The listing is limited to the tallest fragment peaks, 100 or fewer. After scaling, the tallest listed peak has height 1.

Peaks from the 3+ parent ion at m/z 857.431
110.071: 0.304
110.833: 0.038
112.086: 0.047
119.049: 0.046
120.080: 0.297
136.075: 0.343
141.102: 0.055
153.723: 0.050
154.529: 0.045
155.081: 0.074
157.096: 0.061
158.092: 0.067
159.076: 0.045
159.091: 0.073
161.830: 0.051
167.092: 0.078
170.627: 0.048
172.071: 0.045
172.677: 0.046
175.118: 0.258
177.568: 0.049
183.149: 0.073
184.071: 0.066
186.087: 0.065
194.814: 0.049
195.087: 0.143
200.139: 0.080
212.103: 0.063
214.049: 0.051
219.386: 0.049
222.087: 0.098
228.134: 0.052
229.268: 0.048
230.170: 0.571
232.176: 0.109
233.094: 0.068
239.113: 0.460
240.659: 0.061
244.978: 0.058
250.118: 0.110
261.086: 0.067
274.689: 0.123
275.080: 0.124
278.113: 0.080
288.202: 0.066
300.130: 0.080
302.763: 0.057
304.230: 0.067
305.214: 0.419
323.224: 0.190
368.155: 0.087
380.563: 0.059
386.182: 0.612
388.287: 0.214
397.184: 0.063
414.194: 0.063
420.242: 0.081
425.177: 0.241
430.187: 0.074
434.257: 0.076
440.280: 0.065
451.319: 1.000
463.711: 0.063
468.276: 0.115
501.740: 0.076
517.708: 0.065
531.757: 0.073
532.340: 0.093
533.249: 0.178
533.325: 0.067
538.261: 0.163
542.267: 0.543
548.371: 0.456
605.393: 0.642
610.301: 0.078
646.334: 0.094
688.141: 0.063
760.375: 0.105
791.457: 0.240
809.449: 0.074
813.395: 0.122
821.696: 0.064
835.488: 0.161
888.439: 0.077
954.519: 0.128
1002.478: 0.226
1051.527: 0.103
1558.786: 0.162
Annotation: y1 +K(+304.21) at 451.319, y2 +P at 548.371, y2++ at 274.689, y3 +G at 605.393, y5 +GE at 791.457, y6 +Y at 954.519, b2 +TH at 239.113, b3 +F at 386.182, b4 +F at 533.249, b5 +L at 646.334, b6 +N at 760.375, b8 +AG at 888.439, b9 +N at 1002.478, b9++ at 501.740, y7-NH3 at 1051.527, b7-H2O at 813.395, GP internal at 155.081, NA-CO internal at 158.092, GN internal at 172.071, NA internal at 186.087, LN-CO internal at 200.139, LN internal at 228.134, NY-CO internal at 250.118, C(+57.02)N internal at 275.080, NY internal at 278.113, imm(H) at 110.071, imm(F) at 120.080, imm(Y) at 136.075, cleaved tag at 305.214
Likeliest peptide: THFFLNAGNLC(+57.02)NLNYGEGPK(+304.21)
ID confidence: near certain, 99%
Calculated monoisotopic mass: 2569.2708 Da; Bond coverage: 12 of 19; Protein: Sorting and assembly machinery component 50 homolog (Samm50, Q8BGH2); Residues: 393-412; Residues the ladder does not order: T1-H2, A7-G8, L10-N14, G16-E17

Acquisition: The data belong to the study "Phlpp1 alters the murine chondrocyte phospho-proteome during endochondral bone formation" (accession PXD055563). The specimen is from Mus musculus. The proteins had been digested by trypsin. The data come from Orbitrap Fusion Lumos.